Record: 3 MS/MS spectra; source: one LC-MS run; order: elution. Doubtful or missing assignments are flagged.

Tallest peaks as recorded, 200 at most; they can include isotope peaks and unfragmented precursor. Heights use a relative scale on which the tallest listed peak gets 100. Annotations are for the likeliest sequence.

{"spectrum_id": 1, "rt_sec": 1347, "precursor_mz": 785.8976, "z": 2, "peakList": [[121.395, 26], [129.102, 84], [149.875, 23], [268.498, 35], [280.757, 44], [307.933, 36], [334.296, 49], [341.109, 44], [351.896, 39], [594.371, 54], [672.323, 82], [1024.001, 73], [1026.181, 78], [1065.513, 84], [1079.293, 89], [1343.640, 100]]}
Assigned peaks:
* 1343.640 = y_11
* 672.323 = y_11++
Likeliest peptide: KVPVEQNRPEDLM(+15.99)
Estimated confidence: 60%
Not ruled out: something else (prob. 40%)
Neutral mass: 1569.781 Da

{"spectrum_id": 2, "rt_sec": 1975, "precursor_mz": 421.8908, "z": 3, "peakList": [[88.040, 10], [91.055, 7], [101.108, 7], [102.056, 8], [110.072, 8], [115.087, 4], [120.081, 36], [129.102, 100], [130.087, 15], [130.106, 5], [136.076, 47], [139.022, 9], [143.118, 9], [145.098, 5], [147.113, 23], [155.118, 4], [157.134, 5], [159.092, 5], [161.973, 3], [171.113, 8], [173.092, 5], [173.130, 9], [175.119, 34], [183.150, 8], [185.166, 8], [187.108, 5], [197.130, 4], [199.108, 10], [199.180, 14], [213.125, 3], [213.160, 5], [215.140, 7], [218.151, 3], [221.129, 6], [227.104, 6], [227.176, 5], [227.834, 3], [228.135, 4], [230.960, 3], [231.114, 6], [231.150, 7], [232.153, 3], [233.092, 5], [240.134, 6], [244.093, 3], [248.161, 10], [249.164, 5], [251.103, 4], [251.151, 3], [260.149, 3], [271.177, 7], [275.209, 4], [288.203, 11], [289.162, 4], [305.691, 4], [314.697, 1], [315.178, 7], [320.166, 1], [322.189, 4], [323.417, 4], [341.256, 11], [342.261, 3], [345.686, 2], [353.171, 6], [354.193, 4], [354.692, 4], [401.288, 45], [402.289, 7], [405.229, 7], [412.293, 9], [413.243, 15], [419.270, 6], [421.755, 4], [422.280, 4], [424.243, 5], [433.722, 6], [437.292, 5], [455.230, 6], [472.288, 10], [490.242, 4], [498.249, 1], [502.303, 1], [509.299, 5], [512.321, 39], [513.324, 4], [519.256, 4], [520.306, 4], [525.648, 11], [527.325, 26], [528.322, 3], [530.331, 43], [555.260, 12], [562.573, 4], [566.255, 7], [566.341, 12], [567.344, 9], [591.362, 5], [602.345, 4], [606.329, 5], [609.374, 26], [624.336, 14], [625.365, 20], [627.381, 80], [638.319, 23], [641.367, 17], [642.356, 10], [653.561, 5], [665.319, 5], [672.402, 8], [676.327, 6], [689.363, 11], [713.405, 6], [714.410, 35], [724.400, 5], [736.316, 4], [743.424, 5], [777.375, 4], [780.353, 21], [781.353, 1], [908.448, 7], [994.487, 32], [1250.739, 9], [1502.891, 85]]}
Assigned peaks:
* 175.119 = y_1
* 322.189 = y_2
* 566.255 = y_4
* 665.319 = y_5
* 780.353 = y_6
* 908.448 = y_7
* 519.256 = y_8++
* 227.176 = b_2
* 199.180 = a_2
* 88.040 = immonium D
* 101.108 = immonium K
* 102.056 = immonium E
* 120.081 = immonium F
* 781.353 = y_6 M+1
Likeliest peptide: ILEKDVDEFR
Estimated confidence: 90%
Not ruled out: nothing close
Neutral mass: 1262.651 Da

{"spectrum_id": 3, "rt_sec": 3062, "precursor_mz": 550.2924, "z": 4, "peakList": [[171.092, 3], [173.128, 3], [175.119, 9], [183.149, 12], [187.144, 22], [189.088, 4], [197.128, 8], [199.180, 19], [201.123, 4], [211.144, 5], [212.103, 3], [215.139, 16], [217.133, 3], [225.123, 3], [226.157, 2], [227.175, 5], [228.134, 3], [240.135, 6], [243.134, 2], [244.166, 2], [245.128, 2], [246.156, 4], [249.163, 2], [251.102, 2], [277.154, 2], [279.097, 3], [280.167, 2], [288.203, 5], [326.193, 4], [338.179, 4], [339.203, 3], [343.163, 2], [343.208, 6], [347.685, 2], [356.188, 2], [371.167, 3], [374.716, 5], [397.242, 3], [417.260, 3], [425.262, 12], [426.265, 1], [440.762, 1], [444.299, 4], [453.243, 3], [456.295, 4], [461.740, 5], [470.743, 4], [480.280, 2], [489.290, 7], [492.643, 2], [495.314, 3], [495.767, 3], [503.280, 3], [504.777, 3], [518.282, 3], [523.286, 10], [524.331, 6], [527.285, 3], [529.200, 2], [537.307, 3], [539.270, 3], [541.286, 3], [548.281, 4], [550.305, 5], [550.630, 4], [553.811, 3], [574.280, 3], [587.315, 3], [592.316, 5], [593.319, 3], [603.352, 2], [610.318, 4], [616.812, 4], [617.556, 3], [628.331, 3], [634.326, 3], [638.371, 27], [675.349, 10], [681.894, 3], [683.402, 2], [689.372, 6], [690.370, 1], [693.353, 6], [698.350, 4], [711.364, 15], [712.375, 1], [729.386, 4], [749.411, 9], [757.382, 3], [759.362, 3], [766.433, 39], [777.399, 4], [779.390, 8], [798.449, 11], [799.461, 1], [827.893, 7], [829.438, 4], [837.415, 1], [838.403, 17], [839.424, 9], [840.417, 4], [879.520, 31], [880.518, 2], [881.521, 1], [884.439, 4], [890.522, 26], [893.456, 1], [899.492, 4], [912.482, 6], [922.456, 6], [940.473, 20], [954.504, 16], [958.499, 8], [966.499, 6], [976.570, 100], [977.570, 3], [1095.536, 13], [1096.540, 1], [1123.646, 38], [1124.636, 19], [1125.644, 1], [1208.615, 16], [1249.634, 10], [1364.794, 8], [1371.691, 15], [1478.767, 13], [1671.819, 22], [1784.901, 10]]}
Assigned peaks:
* 417.260 = y_3
* 675.349 = y_5
* 338.179 = y_5++
* 838.403 = y_6
* 966.499 = y_7
* 1095.536 = y_8
* 548.281 = y_8++
* 1208.615 = y_9
* 1371.691 = y_10
* 227.175 = b_2
* 539.270 = y_8-H2O++
* 397.242 = b_4-H2O
* 199.180 = a_2
* 1096.540 = y_8 M+1
Likeliest peptide: LISTINANYIEKYEENRK
Estimated confidence: 90%
Not ruled out: nothing close
Neutral mass: 2197.140 Da

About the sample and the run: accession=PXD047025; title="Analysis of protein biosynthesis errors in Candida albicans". Material from Candida albicans was analysed. The study develops mass spectrometry and bioinformatics pipelines to detect low-level amino acid misincorporation across the Candida albicans proteome. It compares a wild-type strain with an engineered strain that misincorporates leucine at high levels at CUG codons. Each lysate was split into 8 gel fractions, and the fractions were reinjected using exclusion lists. Sample conditions: strain: T0; genotype: wild type; material: cells; medium: YPD; time: exponential phase (OD 1.0-1.5). Peptides were generated by digestion with trypsin. The mass spectrometer was Q Exactive.